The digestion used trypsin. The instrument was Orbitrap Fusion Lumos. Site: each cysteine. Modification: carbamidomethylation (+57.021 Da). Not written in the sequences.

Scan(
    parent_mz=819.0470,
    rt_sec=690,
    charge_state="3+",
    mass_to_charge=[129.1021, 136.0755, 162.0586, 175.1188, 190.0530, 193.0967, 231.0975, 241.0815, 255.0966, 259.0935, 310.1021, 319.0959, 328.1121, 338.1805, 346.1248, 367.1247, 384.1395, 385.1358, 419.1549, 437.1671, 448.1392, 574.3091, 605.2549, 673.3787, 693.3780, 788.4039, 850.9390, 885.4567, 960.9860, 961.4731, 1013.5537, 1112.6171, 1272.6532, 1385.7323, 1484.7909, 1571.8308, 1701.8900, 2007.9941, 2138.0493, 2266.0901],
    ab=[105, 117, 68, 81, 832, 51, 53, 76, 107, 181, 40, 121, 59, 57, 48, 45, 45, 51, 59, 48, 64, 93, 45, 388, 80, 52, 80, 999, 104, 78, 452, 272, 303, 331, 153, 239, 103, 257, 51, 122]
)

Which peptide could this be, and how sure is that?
{"[+42.0106]-M[+15.9949]EESGYESVLCVKPDVHVYR": 0.99}

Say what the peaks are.
885.46 -> y7; 190.05 -> b1; 1013.55 -> y8; 673.38 -> y5; 1385.73 -> y11; 1272.65 -> y10; 1112.62 -> y9; 2007.99 -> y17; 1571.83 -> y13; 259.09 -> int. EE; 1484.79 -> y12; 2266.09 -> y19; 319.10 -> b2; 136.08 -> Y immonium; 255.10 -> b2-CH4SO; 960.99 -> y16++; 574.31 -> y4; 175.12 -> y1; 850.94 -> y14++; 693.38 -> y11++; 241.08 -> int. EE-H2O; 162.06 -> a1; 448.14 -> b3; 328.11 -> int. EES-H2O; 338.18 -> y2; 231.10 -> int. EE-CO; 788.40 -> y6; 346.12 -> int. EES; 437.17 -> int. ESGY; 384.14 -> b3-CH4SO